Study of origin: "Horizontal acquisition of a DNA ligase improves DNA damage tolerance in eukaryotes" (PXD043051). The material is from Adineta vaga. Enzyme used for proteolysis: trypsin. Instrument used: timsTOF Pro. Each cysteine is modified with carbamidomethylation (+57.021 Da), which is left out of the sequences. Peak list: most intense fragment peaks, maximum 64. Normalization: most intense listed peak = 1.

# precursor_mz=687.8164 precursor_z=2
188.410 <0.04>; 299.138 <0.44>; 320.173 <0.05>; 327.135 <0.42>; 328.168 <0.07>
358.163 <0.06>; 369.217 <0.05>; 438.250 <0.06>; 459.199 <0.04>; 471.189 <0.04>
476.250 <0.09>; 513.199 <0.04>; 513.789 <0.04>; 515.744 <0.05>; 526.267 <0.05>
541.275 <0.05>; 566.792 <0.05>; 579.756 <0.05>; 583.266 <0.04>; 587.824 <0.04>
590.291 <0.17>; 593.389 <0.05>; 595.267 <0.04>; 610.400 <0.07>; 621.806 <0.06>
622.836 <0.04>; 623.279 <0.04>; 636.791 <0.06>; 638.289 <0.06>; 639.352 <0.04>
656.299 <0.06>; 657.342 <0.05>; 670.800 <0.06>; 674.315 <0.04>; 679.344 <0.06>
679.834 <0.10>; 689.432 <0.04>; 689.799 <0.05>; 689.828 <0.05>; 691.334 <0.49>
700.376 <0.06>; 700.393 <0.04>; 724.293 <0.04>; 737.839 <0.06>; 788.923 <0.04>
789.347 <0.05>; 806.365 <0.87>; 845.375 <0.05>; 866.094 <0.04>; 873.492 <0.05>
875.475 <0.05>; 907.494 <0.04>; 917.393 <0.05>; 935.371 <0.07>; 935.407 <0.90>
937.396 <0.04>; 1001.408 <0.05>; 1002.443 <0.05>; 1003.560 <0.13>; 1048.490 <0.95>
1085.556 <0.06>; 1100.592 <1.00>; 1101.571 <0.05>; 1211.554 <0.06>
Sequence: YYLEDTNAETR
ID confidence: 99%
Could also be: n/a
Matched intensity: 57%
Bonds covered: 7 of 10
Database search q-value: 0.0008
Explained peaks: 299.138 = a2, 327.135 = b2, 358.163 = internal LED, 459.199 = y8-H2O++, 476.250 = y4, 515.744 = y9-H2O++, 590.291 = y5, 674.315 = y6-NH3, 691.334 = y6, 789.347 = y7-NH3, 806.365 = y7, 917.393 = y8-H2O, 935.407 = y8, 1048.490 = y9, 1211.554 = y10